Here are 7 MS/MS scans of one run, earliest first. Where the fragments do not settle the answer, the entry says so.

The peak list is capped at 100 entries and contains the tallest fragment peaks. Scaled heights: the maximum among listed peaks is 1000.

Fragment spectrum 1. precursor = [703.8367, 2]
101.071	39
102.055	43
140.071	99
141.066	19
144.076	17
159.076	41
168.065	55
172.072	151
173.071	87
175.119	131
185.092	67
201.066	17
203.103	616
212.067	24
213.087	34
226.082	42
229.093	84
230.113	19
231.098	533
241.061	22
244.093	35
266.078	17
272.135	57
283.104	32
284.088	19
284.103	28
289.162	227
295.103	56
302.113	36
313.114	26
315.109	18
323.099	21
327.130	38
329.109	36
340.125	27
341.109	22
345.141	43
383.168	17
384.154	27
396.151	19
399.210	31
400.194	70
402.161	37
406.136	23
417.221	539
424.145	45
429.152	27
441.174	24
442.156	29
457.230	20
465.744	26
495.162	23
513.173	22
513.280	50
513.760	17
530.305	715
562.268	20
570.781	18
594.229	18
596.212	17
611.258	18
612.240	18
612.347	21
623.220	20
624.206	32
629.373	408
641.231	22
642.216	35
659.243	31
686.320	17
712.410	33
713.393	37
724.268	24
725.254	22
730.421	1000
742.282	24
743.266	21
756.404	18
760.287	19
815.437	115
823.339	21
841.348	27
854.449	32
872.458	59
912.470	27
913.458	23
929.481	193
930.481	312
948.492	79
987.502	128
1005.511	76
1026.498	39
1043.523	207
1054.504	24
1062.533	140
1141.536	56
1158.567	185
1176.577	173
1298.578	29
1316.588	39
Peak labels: {"175.119": "y1+ +R", "289.162": "y2+ +N", "417.221": "y3+ +Q", "530.305": "y4+ +I", "629.373": "y5+ +V", "730.421": "y6+ +T", "948.492": "y7+ +W[Dioxidation]", "1005.511": "y8+ +G", "1062.533": "y9+ +G", "1176.577": "y10+ +N", "231.098": "b2+ +TE", "345.141": "b3+ +N", "402.161": "b4+ +G", "272.135": "y2-NH3+", "399.210": "y3-H2O+", "400.194": "y3-NH3+", "513.280": "y4-NH3+", "612.347": "y5-NH3+", "712.410": "y6-H2O+", "713.393": "y6-NH3+", "930.481": "y7-H2O+", "465.744": "y7-H2O++", "987.502": "y8-H2O+", "1158.567": "y10-H2O+", "213.087": "b2-H2O+", "327.130": "b3-H2O+", "384.154": "b4-H2O+", "441.174": "b5-H2O+", "442.156": "b5-NH3+", "659.243": "b6-H2O+", "760.287": "b7-H2O+", "203.103": "a2+", "144.076": "int. NG-CO", "172.072": "int. NG", "226.082": "int. EN-H2O", "229.093": "int. NGG", "244.093": "int. EN", "101.071": "imm(Q)", "102.055": "imm(E)"}
Candidates:
#1 TENGGW[Dioxidation]TVIQNR	very likely, 90%
Calculated monoisotopic mass: 1405.6586 Da | Backbone bonds with an ion: 10 of 11 | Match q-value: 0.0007 | Neutral mass: 1405.659 Da

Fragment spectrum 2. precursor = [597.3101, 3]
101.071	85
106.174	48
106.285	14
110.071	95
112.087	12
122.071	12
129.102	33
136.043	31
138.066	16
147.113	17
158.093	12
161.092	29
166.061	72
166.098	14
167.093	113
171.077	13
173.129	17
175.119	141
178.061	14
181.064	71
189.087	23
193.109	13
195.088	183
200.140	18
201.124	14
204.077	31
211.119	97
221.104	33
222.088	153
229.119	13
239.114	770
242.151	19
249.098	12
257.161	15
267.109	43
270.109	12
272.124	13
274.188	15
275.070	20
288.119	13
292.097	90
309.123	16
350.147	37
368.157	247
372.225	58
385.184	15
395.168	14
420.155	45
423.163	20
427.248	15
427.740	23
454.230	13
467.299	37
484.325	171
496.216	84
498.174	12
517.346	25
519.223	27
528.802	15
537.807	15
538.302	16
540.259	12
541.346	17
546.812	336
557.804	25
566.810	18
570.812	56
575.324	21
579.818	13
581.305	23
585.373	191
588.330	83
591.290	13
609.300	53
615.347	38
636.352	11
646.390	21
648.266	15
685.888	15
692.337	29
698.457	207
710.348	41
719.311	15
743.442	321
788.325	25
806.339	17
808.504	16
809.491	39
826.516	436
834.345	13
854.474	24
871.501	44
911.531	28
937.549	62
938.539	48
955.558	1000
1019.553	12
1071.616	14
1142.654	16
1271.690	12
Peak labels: {"147.113": "y1+ +K", "517.346": "y4+ +TLR", "646.390": "y5+ +E", "743.442": "y6+ +P", "372.225": "y6++", "871.501": "y7+ +Q", "1071.616": "y9+ +SL", "1142.654": "y10+ +A", "1271.690": "y11+ +E", "636.352": "y11++", "685.888": "y12++ +V", "292.097": "b2+ +M[Dioxidation]Q", "420.155": "b3+ +Q", "519.223": "b4+ +V", "648.266": "b5+ +E", "719.311": "b6+ +A", "806.339": "b7+ +S", "129.102": "y1-H2O+", "200.140": "y3-NH3++", "854.474": "y7-NH3+", "427.248": "y7-H2O++", "427.740": "y7-NH3++", "275.070": "b2-NH3+", "788.325": "b7-H2O+", "136.043": "a1+", "101.071": "imm(Q)", "112.087": "imm(R-NH3)"}
Candidates:
#1 M[Dioxidation]QQVEASLQPETLRK	toss-up, 40%
Neutral mass: 1788.908 Da

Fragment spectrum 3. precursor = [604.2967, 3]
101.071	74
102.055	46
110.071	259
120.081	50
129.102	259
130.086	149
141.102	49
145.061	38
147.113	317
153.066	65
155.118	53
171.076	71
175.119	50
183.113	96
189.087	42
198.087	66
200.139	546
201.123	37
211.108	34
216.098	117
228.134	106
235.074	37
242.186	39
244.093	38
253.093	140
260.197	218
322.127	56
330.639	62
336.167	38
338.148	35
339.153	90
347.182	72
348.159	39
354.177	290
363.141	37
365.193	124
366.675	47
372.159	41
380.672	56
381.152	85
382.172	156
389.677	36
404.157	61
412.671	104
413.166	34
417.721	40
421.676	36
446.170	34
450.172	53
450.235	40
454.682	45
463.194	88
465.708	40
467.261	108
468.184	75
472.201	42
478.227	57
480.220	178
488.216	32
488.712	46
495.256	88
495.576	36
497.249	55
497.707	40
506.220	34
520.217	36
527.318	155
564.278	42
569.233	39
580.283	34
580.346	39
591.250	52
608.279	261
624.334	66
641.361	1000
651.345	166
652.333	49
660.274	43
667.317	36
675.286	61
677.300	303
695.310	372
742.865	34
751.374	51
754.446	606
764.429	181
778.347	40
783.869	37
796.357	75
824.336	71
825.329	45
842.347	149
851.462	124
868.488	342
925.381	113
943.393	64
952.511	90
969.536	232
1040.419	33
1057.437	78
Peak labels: {"147.113": "y1+ +K", "260.197": "y2+ +L", "527.318": "y5+ +D[Dehydrated]GL", "641.361": "y6+ +N", "754.446": "y7+ +I", "868.488": "y8+ +N", "969.536": "y9+ +T", "228.134": "b2+ +NI", "365.193": "b3+ +H", "480.220": "b4+ +D", "608.279": "b5+ +Q", "695.310": "b6+ +S", "348.159": "b6++", "842.347": "b7+ +M[Oxidation]", "421.676": "b7++", "943.393": "b8+ +T", "472.201": "b8++", "1057.437": "b9+ +N", "129.102": "y1-H2O+", "130.086": "y1-NH3+", "242.186": "y2-H2O+", "624.334": "y6-NH3+", "851.462": "y8-NH3+", "952.511": "y9-NH3+", "783.869": "y14-NH3++", "211.108": "b2-NH3+", "347.182": "b3-H2O+", "463.194": "b4-NH3+", "591.250": "b5-NH3+", "677.300": "b6-H2O+", "339.153": "b6-H2O++", "778.347": "b7-CH4SO+", "824.336": "b7-H2O+", "412.671": "b7-H2O++", "413.166": "b7-NH3++", "925.381": "b8-H2O+", "1040.419": "b9-NH3+", "520.217": "b9-H2O++", "200.139": "a2+", "580.283": "a5+", "667.317": "a6+", "198.087": "int. QS-H2O", "216.098": "int. QS", "235.074": "int. SM[Oxidation]", "244.093": "int. DQ", "253.093": "int. HD", "381.152": "int. HDQ", "382.172": "int. IND[Dehydrated]G", "468.184": "int. HDQS", "101.071": "imm(Q)", "110.071": "imm(H)"}
Candidates:
#1 NIHDQSM[Oxidation]TNIND[Dehydrated]GLLK	very likely, 85%
Calculated monoisotopic mass: 1809.8679 Da | Backbone bonds with an ion: 12 of 15 | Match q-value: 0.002 | Neutral mass: 1809.868 Da

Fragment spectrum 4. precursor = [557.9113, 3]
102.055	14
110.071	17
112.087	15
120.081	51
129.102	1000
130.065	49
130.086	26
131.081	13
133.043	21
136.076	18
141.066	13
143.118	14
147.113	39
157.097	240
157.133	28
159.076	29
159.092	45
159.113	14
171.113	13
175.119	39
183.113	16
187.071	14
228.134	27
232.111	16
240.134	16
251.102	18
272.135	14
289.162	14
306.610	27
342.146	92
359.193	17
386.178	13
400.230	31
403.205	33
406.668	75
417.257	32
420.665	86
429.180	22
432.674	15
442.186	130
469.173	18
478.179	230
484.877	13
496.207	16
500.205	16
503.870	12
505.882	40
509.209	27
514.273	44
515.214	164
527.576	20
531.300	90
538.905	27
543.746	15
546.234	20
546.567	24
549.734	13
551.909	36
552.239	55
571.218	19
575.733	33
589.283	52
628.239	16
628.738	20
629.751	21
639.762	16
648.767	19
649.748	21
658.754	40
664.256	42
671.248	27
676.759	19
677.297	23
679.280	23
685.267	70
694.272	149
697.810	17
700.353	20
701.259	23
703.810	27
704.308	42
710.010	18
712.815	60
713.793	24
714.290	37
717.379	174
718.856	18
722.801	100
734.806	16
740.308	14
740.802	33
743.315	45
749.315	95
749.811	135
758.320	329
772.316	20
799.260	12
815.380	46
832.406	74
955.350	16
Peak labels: {"147.113": "y1+ +K", "417.257": "y3+ +NR", "531.300": "y4+ +N", "717.379": "y5+ +W", "359.193": "y5++", "832.406": "y6+ +D", "500.205": "y7++ +E[Cation:Ca]", "549.734": "y8++ +V", "629.751": "y9++ +C[Carbamidomethyl]", "679.280": "y10++ +V", "722.801": "y11++ +S", "758.320": "y12++ +A", "505.882": "y12+++", "538.905": "y13+++ +V", "157.097": "b2+ +GV", "228.134": "b3+ +A", "955.350": "b9+", "130.086": "y1-NH3+", "400.230": "y3-NH3+", "514.273": "y4-NH3+", "700.353": "y5-NH3+", "815.380": "y6-NH3+", "713.793": "y11-H2O++", "714.290": "y11-NH3++", "749.315": "y12-H2O++", "749.811": "y12-NH3++", "129.102": "a2+", "551.909": "precursor-H2O+++", "552.239": "precursor-NH3+++", "131.081": "int. AS-CO", "141.066": "int. AS-H2O", "143.118": "int. VA-CO", "159.076": "int. AS", "171.113": "int. VA", "112.087": "imm(R-NH3)", "133.043": "imm(C(cam))", "159.092": "imm(W)"}
Candidates:
#1 GVASVC[Carbamidomethyl]VEDWNNRK with a calcium ion in place of two protons (+37.947 Da) (unlocalised)	very likely, 90%
Neutral mass: 1670.712 Da

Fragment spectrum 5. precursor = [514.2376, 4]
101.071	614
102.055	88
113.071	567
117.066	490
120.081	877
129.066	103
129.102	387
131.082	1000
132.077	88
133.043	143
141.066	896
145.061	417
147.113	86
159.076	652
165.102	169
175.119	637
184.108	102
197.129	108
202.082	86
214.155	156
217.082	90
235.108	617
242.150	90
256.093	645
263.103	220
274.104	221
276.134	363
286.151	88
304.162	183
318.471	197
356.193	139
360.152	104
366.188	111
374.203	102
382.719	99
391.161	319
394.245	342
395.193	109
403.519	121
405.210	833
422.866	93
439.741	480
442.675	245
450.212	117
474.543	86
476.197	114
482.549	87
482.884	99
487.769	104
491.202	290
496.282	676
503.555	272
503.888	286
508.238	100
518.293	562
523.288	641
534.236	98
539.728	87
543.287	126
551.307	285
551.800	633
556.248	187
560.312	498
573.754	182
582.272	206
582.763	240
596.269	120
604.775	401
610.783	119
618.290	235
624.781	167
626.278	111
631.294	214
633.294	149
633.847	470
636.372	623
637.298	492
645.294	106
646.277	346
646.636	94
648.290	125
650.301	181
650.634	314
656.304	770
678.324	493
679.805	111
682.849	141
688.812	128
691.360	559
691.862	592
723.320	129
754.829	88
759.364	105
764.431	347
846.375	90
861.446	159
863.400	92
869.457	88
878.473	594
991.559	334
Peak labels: nothing assigned
Candidates: no peptide assigned
Neutral mass: 2052.921 Da

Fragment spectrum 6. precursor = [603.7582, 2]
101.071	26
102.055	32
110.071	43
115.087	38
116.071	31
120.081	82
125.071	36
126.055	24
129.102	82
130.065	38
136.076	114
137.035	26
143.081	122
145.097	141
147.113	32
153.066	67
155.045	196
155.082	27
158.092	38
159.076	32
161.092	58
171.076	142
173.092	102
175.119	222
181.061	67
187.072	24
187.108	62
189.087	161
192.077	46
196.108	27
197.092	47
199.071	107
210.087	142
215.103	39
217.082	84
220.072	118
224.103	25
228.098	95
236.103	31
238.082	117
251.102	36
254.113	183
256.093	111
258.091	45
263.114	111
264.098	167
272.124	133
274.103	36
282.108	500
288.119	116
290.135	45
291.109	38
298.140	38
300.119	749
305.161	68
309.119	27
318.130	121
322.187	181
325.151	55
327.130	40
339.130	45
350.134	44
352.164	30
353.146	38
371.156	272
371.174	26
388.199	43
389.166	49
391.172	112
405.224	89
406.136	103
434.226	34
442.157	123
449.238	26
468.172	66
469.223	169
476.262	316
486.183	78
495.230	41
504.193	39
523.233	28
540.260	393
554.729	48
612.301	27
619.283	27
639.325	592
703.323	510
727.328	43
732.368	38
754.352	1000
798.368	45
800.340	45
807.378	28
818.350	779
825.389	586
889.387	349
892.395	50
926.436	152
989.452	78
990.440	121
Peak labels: {"175.119": "y1+ +R", "322.187": "y2+ +F", "469.223": "y3+ +M[Oxidation]", "540.260": "y4+ +A", "703.323": "y5+ +Y", "352.164": "y5++", "818.350": "y6+ +D", "889.387": "y7+ +A", "990.440": "y8+ +T", "217.082": "b2+ +[Formyl]-TS", "318.130": "b3+ +T", "389.166": "b4+ +A", "504.193": "b5+ +D", "158.092": "y1-NH3+", "305.161": "y2-NH3+", "405.224": "y3-CH4SO+", "476.262": "y4-CH4SO+", "523.233": "y4-NH3+", "639.325": "y5-CH4SO+", "754.352": "y6-CH4SO+", "800.340": "y6-H2O+", "825.389": "y7-CH4SO+", "926.436": "y8-CH4SO+", "199.071": "b2-H2O+", "300.119": "b3-H2O+", "371.156": "b4-H2O+", "486.183": "b5-H2O+", "102.055": "a1+", "189.087": "a2+", "290.135": "a3+", "288.119": "int. TAD", "350.134": "int. ADY", "120.081": "imm(F)", "136.076": "imm(Y)"}
Candidates:
#1 [Formyl]-TSTADYAM[Oxidation]FR	likely, 75%
#2 TS[Formyl]TADYAM[Oxidation]FR	long shot, 10%
Neutral mass: 1205.502 Da

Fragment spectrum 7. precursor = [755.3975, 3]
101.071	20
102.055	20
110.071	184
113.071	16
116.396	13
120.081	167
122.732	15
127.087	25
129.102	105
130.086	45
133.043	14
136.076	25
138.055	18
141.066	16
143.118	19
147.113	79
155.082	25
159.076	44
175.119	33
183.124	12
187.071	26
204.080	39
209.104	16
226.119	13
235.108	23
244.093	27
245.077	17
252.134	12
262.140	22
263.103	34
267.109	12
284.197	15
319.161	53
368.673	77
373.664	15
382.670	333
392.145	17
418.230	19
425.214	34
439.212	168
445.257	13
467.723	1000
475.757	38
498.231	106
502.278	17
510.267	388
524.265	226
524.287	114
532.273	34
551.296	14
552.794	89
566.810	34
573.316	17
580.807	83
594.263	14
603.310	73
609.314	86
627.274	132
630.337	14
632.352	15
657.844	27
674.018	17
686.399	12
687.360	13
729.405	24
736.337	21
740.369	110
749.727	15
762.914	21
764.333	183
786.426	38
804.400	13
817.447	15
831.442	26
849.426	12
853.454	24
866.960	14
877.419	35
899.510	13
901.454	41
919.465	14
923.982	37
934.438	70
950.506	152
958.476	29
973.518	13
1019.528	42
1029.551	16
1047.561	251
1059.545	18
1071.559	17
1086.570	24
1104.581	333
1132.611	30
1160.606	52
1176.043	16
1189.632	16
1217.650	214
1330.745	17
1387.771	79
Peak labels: {"147.113": "y1+ +K", "262.140": "y2+ +D", "319.161": "y3+ +G", "418.230": "y4+ +V", "532.273": "y5+ +N", "603.310": "y6+ +A", "740.369": "y7+ +H", "853.454": "y8+ +I", "950.506": "y9+ +P", "475.757": "y9++", "1047.561": "y10+ +P", "524.287": "y10++", "1104.581": "y11+ +G", "552.794": "y11++", "1330.745": "y13+ +IL", "1387.771": "y14+ +G", "183.124": "b1+ +[Delta:H(2)C(2)]-R", "498.231": "b4+ +AED", "627.274": "b5+ +E", "764.333": "b6+ +H", "382.670": "b6++", "877.419": "b7+ +L", "439.212": "b7++", "934.438": "b8+ +G", "467.723": "b8++", "524.265": "b9++ +I", "1160.606": "b10+ +L", "580.807": "b10++", "609.314": "b11++ +G", "657.844": "b12++ +P", "762.914": "b14++ +PI", "831.442": "b15++ +H", "866.960": "b16++ +A", "923.982": "b17++ +N", "973.518": "b18++ +V", "1059.545": "b20++ +GD", "129.102": "y1-H2O+", "130.086": "y1-NH3+", "1029.551": "y10-H2O+", "1086.570": "y11-H2O+", "373.664": "b6-H2O++", "736.337": "a6+", "849.426": "a7+", "1132.611": "a10+", "749.727": "precursor-NH3+++", "127.087": "int. GP-CO", "155.082": "int. GP", "209.104": "int. HA", "245.077": "int. ED", "252.134": "int. GPP", "267.109": "int. EH", "284.197": "int. LGI", "445.257": "int. PPIH", "630.337": "int. PPIHAN", "632.352": "int. PIHANV", "102.055": "imm(E)", "110.071": "imm(H)"}
Candidates:
#1 [Delta:H(2)C(2)]-RAEDEHLGILGPPIHANVGDK	likely, 80%
Neutral mass: 2263.171 Da

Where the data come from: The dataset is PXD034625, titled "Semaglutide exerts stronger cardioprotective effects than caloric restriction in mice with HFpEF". Origin (species): Mus musculus. Aged female mice were fed a high-fat diet with angiotensin II infusion to model HFpEF, then treated with semaglutide, vehicle or pair feeding, and compared with chow controls. Left ventricle and plasma proteomes were measured. The sample: material: blood plasma. The digestion used trypsin. Which fragmentation method? HCD.